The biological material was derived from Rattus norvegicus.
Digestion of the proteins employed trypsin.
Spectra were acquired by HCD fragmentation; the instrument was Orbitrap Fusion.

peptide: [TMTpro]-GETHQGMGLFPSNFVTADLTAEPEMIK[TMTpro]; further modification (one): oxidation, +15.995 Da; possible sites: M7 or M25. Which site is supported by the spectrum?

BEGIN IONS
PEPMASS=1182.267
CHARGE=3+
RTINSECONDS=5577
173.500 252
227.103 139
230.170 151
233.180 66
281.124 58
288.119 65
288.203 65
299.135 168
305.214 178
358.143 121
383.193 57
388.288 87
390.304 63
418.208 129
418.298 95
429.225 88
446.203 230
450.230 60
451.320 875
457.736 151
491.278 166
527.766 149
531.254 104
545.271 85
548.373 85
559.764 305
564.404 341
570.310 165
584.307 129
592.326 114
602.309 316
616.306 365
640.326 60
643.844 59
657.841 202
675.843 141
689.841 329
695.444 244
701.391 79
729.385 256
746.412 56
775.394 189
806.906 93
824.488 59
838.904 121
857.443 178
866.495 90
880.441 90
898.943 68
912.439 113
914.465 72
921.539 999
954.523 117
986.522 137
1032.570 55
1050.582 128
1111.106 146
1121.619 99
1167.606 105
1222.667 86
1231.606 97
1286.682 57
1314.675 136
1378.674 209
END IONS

[TMTpro]-GETHQGM[Oxidation]GLFPSNFVTADLTAEPEMIK[TMTpro], modified at M7. A modification at M7 accounts for b9++ at 616.306, b10++ at 689.841 and y5 at 921.539, whereas one at M25 does not.

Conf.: secure
Fragment ions: 921.54 -> y5, 451.32 -> y1, 616.31 -> b9++, 564.40 -> y2, 689.84 -> b10++, 559.76 -> b8++, 729.39 -> b4, 695.44 -> y3, 446.20 -> int(FPSN), 1378.67 -> b10, 857.44 -> b5, 305.21 -> tag ion, 299.14 -> int(PSN), 491.28 -> b2, 457.74 -> b6++, 227.10 -> int(EP), 1314.68 -> b10-CH4SO, 1050.58 -> y6, 838.90 -> b13++, 358.14 -> int(PEM), 592.33 -> b3, 912.44 -> b14++, 1167.61 -> b9-CH4SO, 531.25 -> b7++, 1121.62 -> y7, 1231.61 -> b9, 429.23 -> b5++, 1222.67 -> y8, 545.27 -> int(PSNFV), 701.39 -> a4, 914.47 -> b6, 288.12 -> int(TAD), 824.49 -> y4, 281.12 -> int(PSN-H2O), 1032.57 -> y6-H2O